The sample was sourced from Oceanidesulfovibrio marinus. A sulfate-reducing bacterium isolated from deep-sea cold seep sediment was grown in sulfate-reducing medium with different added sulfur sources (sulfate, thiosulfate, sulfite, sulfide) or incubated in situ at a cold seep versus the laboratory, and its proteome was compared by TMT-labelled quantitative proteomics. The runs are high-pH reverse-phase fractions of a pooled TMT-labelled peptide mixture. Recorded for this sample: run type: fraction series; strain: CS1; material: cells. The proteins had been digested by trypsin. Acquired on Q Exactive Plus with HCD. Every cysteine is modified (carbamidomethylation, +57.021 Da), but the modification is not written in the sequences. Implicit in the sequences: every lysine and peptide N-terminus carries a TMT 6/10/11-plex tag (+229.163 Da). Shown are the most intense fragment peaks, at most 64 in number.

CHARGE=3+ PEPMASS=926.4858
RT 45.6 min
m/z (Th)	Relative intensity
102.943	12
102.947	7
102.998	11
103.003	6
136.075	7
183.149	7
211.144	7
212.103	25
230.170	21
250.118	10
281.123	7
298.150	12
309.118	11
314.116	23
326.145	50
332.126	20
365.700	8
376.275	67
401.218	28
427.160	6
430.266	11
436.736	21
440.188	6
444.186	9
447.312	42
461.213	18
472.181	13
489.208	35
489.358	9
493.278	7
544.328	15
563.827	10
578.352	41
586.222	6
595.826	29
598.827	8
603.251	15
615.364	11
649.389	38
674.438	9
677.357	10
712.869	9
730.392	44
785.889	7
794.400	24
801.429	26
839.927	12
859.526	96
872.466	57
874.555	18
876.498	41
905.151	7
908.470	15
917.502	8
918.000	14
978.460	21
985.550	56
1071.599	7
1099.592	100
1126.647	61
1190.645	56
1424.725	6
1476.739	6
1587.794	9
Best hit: GSGIADAALNPNNYPSM[Oxidation]PLAMAK (confidence 99%)
Mods: oxidation on M17; Chemical formula: C115[13C]8H199N29[15N]2O37S2; Calculated monoisotopic mass: 2776.4294 Da; Mass error: +2.2 ppm; Bonds covered: 14 of 22; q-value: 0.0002; From protein: L-lactate permease (DQK91_10485, A0A6P1ZGV4); Organism: Oceanidesulfovibrio marinus; Measured neutral mass: 2776.436 Da
Marked peaks: 136.075: Y immonium, 183.149: internal PL-CO, 211.144: internal PL, 212.103: internal NP, 230.170: intact tag, 314.116: internal PSM[Oxidation]-H2O, 326.145: internal NPN, 332.126: internal PSM[Oxidation], 376.275: y1, 430.266: y6^2, 440.188: internal NPNN, 447.312: y2, 489.208: internal PNNY, 544.328: b4, 563.827: y9-CH4SO^2, 578.352: y3, 595.826: y9^2, 615.364: b5, 649.389: y4, 677.357: y10^2, 730.392: b6, 801.429: b7, 839.927: y13^2, 859.526: y6, 872.466: b8, 905.151: parent-CH4SO^3, 985.550: b9, 1071.599: a10, 1099.592: b10, 1126.647: y9-CH4SO, 1190.645: y9, 1424.725: b13, 1587.794: b14